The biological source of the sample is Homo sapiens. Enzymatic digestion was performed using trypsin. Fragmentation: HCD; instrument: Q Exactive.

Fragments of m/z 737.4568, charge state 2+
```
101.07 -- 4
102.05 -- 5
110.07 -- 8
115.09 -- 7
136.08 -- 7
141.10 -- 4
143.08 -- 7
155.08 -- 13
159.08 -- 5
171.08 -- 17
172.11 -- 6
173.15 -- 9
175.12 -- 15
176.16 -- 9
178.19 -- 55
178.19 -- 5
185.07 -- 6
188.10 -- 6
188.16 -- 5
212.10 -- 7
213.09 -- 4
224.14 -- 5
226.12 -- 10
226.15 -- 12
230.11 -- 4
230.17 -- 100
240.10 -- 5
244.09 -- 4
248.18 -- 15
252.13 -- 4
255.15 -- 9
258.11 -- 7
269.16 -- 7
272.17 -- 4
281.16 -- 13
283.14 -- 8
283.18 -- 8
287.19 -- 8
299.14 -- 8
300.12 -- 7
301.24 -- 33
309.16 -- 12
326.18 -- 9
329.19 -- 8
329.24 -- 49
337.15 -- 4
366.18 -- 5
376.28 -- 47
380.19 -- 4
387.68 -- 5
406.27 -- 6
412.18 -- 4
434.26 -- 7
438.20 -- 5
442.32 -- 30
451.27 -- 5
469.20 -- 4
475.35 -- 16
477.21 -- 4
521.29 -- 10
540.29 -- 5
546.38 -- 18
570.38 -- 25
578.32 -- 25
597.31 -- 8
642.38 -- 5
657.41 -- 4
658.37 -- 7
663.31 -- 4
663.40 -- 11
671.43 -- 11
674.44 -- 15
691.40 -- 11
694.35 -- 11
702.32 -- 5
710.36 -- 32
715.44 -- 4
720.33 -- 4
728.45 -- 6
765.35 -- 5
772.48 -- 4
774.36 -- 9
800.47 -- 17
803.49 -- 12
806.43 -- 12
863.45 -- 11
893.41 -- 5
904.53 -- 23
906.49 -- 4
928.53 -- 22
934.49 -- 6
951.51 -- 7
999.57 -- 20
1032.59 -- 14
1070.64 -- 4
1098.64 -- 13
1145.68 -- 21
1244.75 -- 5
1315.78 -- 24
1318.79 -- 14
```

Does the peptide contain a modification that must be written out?
Yes, record a TMT 6/10/11-plex tag on the N-terminus and a TMT 6/10/11-plex tag on K9.

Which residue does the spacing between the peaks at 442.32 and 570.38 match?
Gap: 128.06 | Match: glutamine (Q) | Residue mass: 128.06

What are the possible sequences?
(tmt)-VLQTEQAVK(tmt)
Reliability: confident

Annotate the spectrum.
{"101.07": "Q immonium", "102.05": "E immonium", "230.17": "tag ion", "301.24": "a1", "329.24": "b1", "376.28": "y1", "442.32": "b2", "475.35": "y2", "546.38": "y3", "570.38": "b3", "657.41": "y4-NH3", "671.43": "b4", "674.44": "y4", "728.45": "prec-H2O++", "772.48": "a5", "800.47": "b5", "803.49": "y5", "904.53": "y6", "928.53": "b6", "999.57": "b7", "1032.59": "y7", "1070.64": "a8", "1098.64": "b8", "1145.68": "y8"}